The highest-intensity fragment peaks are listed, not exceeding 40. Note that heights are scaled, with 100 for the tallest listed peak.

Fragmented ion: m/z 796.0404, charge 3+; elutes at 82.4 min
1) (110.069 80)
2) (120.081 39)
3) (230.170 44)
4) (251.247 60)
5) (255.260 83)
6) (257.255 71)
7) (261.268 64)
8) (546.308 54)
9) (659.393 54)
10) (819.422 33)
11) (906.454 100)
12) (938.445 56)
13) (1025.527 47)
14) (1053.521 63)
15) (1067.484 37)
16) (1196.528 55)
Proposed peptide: (tmt)-ASTGIC(cam)SFHEEGTC(cam)DEK(tmt)
Assignment confidence: secure
PTMs: a TMT 6/10/11-plex tag on the N-terminus, carbamidomethylation on C6, carbamidomethylation on C14 and a TMT 6/10/11-plex tag on K17; Molecular formula: C93[13C]8H158N24[15N]2O36S2; Precursor mass error: +0.5 ppm; Backbone bonds with an ion: 8 of 16; Source protein: Fibrillin 1 (MGAL_10B052405, A0A8B6FCU4); Position in protein: 153-169; Protein's organism: Mytilus galloprovincialis; Order not shown by the fragments: A1-G4, G12-K17
Fragment assignments:
b7	906.454
immonium H	110.069
b8	1053.521
y6	938.445
y8	1196.528
b4	546.308
b5	659.393
a8	1025.527
cleaved tag	230.170
immonium F	120.081
y7	1067.484
b6	819.422

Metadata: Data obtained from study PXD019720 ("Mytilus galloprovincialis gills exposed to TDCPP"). Taxon: Mytilus galloprovincialis. The sample: run type: fraction series; material: gills; mixed conditions: control, solvent control (acetone) and TDCPP 10 µg/L at 7 and 28 days; extract: high pH reversed-phase peptide fraction; fraction: fraction 4. Digestion enzyme: trypsin. Mass spectrometer: LTQ Orbitrap Elite.